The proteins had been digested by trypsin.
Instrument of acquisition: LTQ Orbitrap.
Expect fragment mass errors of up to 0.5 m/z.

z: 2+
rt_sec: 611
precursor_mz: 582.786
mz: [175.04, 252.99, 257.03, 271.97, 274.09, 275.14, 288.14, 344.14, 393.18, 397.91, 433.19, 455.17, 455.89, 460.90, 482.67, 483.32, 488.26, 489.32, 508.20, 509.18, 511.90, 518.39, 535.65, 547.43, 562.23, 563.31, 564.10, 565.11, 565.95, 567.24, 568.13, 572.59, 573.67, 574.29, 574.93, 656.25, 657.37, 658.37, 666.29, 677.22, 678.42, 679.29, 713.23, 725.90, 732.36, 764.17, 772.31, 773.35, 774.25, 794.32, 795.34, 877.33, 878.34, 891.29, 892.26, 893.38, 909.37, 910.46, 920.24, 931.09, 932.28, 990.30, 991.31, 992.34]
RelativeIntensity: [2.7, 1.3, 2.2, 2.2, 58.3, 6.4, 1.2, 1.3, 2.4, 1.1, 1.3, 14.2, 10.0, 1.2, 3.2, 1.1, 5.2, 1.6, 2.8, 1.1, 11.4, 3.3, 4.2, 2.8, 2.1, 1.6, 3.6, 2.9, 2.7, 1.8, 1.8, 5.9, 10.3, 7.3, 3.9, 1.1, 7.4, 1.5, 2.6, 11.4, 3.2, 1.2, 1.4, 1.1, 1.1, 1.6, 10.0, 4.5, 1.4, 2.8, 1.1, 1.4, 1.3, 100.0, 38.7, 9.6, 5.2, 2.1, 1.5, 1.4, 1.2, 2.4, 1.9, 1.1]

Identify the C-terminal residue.
It is arginine (R).

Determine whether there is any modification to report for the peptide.
No modification to report.

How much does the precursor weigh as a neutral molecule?
1163.557 Da; that is (m/z − 1.00728) times 2.

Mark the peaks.
- y(1) +R, 175.04
- y(2) +V, 274.09
- y(4) +VD, 488.26
- b(4), 562.23
- b(5) +D, 677.22
- b(7) +VD, 891.29
- y(2)-NH3, 257.03
- prec-H2O 2+, 573.67
- y(4) isotope, 489.32
- b(7) isotope, 892.26

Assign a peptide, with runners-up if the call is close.
RFEEDVDVR
Posterior probability: 95%

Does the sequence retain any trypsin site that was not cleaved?
The count is 1, after R1.